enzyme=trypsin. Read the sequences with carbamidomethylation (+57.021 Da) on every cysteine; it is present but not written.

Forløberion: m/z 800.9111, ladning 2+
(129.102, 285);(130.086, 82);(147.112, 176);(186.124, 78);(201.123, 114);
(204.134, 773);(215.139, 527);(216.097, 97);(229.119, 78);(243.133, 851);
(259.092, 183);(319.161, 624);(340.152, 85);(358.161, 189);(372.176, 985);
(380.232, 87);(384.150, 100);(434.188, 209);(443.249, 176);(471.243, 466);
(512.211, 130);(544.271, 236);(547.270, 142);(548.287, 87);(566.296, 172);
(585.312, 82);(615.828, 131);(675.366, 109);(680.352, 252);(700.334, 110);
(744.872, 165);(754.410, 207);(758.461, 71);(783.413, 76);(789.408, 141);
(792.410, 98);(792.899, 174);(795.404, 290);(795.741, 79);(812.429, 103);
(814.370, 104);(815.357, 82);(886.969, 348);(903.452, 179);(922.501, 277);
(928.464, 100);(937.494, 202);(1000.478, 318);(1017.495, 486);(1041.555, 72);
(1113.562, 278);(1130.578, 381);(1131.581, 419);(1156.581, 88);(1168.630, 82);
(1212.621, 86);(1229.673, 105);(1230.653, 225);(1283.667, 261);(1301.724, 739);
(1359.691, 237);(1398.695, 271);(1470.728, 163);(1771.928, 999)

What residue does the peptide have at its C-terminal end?
Lysine, i.e. K.

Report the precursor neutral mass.
The calculation (m/z − 1.00728) × 2 returns 1599.808 Da.

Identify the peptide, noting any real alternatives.
IEEVLNNNKLDN[Deamidated]GK
Chance of being right: 99%
Other candidates: none

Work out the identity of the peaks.
372.176 is b3; 243.133 is b2; 204.134 is y2; 319.161 is y3; 215.139 is a2; 1017.495 is y9; 471.243 is b4; 1131.581 is y10 iso1; 1130.578 is y10; 129.102 is y1-H2O; 1113.562 is y10-NH3; 434.188 is y4; 358.161 is internal EEV; 259.092 is internal EE; 903.452 is y8; 147.112 is y1; 443.249 is a4; 547.270 is y5; 789.408 is y7; 201.123 is internal EV-CO; 675.366 is y6; 1212.621 is y11-NH3; 340.152 is internal EEV-H2O; 130.086 is y1-NH3; 229.119 is internal EV; 186.124 is y2-H2O

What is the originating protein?
HPt domain-containing protein (SMACR_06235, A0A8S8ZMH7), residues 60 to 73.

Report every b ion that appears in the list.
b2, b3 and b4.